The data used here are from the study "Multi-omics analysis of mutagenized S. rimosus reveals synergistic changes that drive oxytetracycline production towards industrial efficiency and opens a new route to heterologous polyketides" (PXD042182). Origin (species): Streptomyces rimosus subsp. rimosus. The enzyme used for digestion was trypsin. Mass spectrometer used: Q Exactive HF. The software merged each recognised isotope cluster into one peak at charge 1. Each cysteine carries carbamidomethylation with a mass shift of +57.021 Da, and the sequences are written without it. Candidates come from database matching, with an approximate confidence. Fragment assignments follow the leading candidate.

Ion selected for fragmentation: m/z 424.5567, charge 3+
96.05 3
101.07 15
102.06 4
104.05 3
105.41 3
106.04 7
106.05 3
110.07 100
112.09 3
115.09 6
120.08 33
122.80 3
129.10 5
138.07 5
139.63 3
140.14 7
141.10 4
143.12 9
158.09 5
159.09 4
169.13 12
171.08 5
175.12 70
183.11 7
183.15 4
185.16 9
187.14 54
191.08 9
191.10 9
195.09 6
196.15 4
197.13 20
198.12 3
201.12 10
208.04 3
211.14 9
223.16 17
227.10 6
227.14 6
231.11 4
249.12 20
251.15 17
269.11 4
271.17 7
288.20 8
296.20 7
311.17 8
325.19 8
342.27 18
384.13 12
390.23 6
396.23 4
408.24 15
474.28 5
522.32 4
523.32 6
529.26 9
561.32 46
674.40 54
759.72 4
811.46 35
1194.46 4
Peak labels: Imm-M = 104.05, Imm-H = 110.07, Imm-R-NH3 = 112.09, y1-NH3 = 158.09, Imm-W = 159.09, y1 = 175.12, int. IS-H2O = 183.11, a2 = 187.14, b2-H2O = 197.13, int. IS = 201.12, int. HI-CO = 223.16, int. HI = 251.15, y2-NH3 = 271.17, y2 = 288.20, int. DMH = 384.13, y3 = 474.28, y8^2+ = 529.26, y4 = 561.32, y5 = 674.40, y6 = 811.46
ID: TLDMHISWLR - 99%
Modifications: none
Molecular formula: C57H90N16O15S
Precursor error: -0.8 ppm
Bond coverage: 7 of 9
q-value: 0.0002
Stretches of unproven order: T1-L2, D3-M4